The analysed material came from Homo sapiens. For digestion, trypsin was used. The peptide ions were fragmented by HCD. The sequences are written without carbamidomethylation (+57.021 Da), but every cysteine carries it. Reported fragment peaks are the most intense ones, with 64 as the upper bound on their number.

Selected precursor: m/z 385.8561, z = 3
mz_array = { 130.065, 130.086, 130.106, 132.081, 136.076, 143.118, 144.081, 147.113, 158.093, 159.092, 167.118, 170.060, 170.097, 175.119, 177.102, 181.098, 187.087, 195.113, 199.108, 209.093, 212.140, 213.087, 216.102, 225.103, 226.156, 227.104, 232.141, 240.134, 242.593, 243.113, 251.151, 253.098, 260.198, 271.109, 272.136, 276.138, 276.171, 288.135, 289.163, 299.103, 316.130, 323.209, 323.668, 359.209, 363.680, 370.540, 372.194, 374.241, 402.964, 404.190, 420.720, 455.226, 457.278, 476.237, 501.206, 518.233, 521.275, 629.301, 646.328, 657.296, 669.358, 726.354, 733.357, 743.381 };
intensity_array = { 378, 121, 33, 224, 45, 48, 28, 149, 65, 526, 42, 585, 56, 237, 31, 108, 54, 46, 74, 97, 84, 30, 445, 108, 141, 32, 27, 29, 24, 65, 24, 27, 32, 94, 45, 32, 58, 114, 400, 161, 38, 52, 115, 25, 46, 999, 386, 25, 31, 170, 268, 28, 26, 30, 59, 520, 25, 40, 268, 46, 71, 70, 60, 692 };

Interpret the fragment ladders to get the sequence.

The precursor at m/z 385.8561, charge 3+, has a neutral mass of 1154.546 Da.

y ions read from the C-terminal end; the starting point is water plus a proton (19.018):
y1 175.119: +156.101 = R
y2 232.141: +57.022 = G
y3 289.163: +57.022 = G
y4 404.190: +115.027 = D
y5 518.233: +114.043 = N
y6 646.328: +128.095 = K
y7 743.381: +97.053 = P
MH+ - last y ion: 412.17 = residues left unassigned

The steps fix [412.17]PKNDGGR, where a mass stands for residues that they leave open.

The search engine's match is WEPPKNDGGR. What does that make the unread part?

Gap 412.17 -> WEP (412.175)
The whole peptide comes to 1154.547 Da, against 1154.546 measured.

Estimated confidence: almost certain, 99%
Peak annotations:
ion	m/z
y1-NH3	158.093
W immonium	159.092
int. PP-CO	167.118
y1	175.119
int. PP	195.113
int. EP-CO	199.108
int. EP-H2O	209.093
int. PK	226.156
int. EP	227.104
y2	232.141
y3-NH3	272.136
a2	288.135
y3	289.163
b2	316.130
int. PPK	323.209
y6++	323.668
y7-NH3++	363.680
y7++	372.194
y4	404.190
y8++	420.720
int. PKND	455.226
y9-H2O++	476.237
y5-NH3	501.206
y5	518.233
y6-NH3	629.301
y6	646.328
y7-NH3	726.354
y7	743.381